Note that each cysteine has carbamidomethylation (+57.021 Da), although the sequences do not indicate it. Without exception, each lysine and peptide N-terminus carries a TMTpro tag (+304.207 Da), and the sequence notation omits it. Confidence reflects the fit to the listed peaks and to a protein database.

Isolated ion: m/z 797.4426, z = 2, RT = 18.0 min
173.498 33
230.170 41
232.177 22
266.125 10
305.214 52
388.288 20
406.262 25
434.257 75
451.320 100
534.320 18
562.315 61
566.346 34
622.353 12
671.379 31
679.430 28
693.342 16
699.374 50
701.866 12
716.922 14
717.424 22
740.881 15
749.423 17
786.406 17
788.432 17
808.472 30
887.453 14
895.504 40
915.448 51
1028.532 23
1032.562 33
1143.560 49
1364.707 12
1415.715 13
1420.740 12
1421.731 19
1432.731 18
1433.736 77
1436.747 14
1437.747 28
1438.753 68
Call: EQHSELDK
Estimated confidence: 99%
Precursor error: +3.2 ppm
Explained intensity: 61%
Bonds covered: 7 of 7
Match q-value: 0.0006
Neutral mass: 1592.871 Da
Matched peaks:
mz,ion
451.320,y_1
566.346,y_2
679.430,y_3
808.472,y_4
895.504,y_5
1032.562,y_6
434.257,b_1
562.315,b_2
699.374,b_3
786.406,b_4
915.448,b_5
1028.532,b_6
1143.560,b_7
406.262,a_1
534.320,a_2
671.379,a_3
887.453,a_5
788.432,precursor-H2O++
266.125,int. QH
305.214,intact tag

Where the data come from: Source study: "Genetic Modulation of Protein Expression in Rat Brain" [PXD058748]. Taxonomy: Rattus norvegicus. For digestion, trypsin was used. Setup: Orbitrap Fusion, HCD.